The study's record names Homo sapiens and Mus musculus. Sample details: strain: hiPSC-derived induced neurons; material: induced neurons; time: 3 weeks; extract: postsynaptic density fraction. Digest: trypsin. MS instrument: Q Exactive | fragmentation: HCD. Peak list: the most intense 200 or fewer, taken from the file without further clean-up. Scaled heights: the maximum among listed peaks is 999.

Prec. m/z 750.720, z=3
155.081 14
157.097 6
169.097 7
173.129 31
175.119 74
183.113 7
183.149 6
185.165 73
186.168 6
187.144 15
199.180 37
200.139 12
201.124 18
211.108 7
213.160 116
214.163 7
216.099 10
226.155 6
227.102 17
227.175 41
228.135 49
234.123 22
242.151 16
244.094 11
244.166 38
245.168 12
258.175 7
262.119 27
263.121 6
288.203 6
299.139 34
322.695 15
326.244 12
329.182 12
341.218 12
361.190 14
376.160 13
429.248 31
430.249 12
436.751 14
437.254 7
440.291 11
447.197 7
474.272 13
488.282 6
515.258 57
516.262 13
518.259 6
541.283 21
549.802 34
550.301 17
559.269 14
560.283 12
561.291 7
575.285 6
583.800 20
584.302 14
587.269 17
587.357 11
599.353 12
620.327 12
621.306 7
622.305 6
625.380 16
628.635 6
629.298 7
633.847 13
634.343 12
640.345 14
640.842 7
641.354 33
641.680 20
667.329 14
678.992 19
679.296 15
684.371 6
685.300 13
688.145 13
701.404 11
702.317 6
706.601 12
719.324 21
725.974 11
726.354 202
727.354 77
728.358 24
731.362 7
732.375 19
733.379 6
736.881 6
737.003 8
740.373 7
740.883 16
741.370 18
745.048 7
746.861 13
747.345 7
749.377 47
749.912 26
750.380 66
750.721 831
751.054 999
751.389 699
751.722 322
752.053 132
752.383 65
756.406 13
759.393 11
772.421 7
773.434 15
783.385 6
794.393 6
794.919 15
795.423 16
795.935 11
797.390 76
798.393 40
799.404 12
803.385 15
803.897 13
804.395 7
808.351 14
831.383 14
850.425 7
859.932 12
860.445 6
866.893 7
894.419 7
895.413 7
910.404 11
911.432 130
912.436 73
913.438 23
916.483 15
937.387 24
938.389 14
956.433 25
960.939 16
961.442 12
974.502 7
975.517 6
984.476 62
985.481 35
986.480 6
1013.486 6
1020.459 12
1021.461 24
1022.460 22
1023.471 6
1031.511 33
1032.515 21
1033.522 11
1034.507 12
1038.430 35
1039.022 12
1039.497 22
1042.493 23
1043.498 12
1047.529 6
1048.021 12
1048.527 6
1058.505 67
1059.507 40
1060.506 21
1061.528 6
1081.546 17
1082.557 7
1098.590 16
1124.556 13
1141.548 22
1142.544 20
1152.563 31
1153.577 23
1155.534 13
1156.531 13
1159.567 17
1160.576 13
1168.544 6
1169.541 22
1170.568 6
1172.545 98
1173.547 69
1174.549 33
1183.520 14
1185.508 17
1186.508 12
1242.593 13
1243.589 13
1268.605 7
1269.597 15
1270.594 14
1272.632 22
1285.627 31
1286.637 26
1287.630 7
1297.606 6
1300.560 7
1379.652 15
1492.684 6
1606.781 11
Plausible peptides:
1. C[Pyro-carbamidomethyl]PAPPRGPPAPAPEVEELARR | long shot
Annotation:
751.054	parent(3+) iso1
750.721	parent(3+)
751.389	parent(3+) iso2
751.722	parent(3+) iso3
175.119	y1
984.476	b10
985.481	b10 iso1
549.802	y9(2+)
1152.563	b12
719.324	b7
541.283	y9-NH3(2+)
1081.546	b11
550.301	y9(2+) iso1
795.423	y15(2+) iso1
1098.590	y9
773.434	y6
322.695	y5(2+)
794.919	y15(2+)
436.751	y7(2+)
633.847	y11(2+)
803.897	b16(2+)
756.406	y6-NH3
634.343	y11(2+) iso1
1606.781	b16
437.254	y7(2+) iso1
745.048	parent-NH3(3+)
258.175	y4(2+)
1082.557	b11 iso1
804.395	b16(2+) iso1
986.480	b10 iso2
702.317	b7-NH3